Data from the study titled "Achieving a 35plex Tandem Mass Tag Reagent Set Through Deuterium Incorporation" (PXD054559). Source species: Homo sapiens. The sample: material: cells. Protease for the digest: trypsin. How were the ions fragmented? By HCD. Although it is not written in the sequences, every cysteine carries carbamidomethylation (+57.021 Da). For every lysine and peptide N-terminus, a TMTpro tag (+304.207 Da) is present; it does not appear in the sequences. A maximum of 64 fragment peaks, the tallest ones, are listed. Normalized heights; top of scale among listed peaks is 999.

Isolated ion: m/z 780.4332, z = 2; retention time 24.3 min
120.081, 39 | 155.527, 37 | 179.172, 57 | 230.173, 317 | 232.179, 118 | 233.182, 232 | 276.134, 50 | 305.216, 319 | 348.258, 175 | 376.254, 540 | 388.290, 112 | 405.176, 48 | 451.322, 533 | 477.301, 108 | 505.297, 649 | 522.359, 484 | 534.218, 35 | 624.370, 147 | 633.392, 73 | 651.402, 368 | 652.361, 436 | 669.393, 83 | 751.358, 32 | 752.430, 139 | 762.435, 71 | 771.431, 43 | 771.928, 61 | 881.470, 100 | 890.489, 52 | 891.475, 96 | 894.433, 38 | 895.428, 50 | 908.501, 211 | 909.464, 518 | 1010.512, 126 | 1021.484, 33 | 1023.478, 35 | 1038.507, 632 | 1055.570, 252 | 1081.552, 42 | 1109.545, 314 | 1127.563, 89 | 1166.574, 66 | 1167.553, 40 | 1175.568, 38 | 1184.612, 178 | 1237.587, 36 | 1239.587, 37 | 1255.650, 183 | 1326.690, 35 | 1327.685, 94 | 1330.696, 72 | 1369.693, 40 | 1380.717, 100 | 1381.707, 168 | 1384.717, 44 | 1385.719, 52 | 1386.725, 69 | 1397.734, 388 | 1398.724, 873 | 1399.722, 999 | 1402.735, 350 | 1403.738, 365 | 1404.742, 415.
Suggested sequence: AEFQEEAK (confident)
Calculated mass: 1558.8488 Da; Intensity explained: 54%; Bonds covered: 6 of 7; Source protein: Desmoplakin (DSP, P15924); Residues: 1332-1339; Stretches of unproven order: Q4-E5
Fragment assignments: 120.081 is imm. F | 276.134 is int FQ | 305.216 is cleaved tag | 348.258 is a1 | 376.254 is b1 | 405.176 is int EFQ | 451.322 is y1 | 477.301 is a2 | 505.297 is b2 | 522.359 is y2 | 534.218 is int EFQE | 624.370 is a3 | 633.392 is y3-18 | 651.402 is y3 | 652.361 is b3 | 762.435 is y4-18 | 771.431 is parent-18(2+) | 771.928 is parent-18(2+) iso1 | 881.470 is a5 | 890.489 is y5-18 | 891.475 is y5-17 | 908.501 is y5 | 909.464 is b5 | 1010.512 is a6 | 1021.484 is b6-17 | 1038.507 is b6 | 1055.570 is y6 | 1081.552 is a7 | 1109.545 is b7 | 1184.612 is y7